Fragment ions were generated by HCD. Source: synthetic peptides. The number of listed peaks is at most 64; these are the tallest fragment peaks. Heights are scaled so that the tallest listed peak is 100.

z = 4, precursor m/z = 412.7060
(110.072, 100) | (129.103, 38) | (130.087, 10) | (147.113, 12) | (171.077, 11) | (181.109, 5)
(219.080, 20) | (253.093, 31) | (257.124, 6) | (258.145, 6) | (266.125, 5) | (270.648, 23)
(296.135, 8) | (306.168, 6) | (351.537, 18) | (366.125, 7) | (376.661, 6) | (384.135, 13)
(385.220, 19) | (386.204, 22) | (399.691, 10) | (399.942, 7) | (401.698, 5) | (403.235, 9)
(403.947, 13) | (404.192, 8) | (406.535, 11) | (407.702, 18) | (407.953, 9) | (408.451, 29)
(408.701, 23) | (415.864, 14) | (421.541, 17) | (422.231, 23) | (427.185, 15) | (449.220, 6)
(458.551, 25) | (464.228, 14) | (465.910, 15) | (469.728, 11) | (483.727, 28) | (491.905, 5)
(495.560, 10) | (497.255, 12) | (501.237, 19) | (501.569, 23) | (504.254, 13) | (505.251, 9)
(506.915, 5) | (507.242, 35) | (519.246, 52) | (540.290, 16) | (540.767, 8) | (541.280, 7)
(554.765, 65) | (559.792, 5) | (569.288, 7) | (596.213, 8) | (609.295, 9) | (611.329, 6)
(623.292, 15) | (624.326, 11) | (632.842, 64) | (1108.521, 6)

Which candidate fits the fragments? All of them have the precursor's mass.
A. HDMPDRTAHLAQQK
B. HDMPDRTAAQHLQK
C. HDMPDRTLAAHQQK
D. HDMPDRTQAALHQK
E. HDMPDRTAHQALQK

The answer is C.

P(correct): 99%
Fragment matches: Imm-H = 110.07; y1-H2O = 129.10; y1-NH3 = 130.09; y1 = 147.11; b2 = 253.09; internal QQ = 257.12; y2-NH3 = 258.15; internal HQ = 266.13; y4 2+ = 270.65; y5 2+ = 306.17; y9 3+ = 351.54; b3-H2O = 366.13; b6 2+ = 376.66; b3 = 384.14; y3-H2O = 385.22; y3-NH3 = 386.20; y3 = 403.24; prec-NH3 4+ = 408.45; prec-NH3 4+ isotope = 408.70; b11 3+ = 415.86; y11 3+ = 422.23; b7 2+ = 427.19; b12 3+ = 458.55; y12 3+ = 465.91; b8 2+ = 483.73; b13 3+ = 501.24; b13 3+ isotope = 501.57; y13 3+ = 504.25; b9 2+ = 519.25; y4 = 540.29; b10 2+ = 554.77; b5 = 596.21; y5 = 611.33; b11 2+ = 623.29; y11-NH3 2+ = 624.33; y11 2+ = 632.84; b10 = 1108.52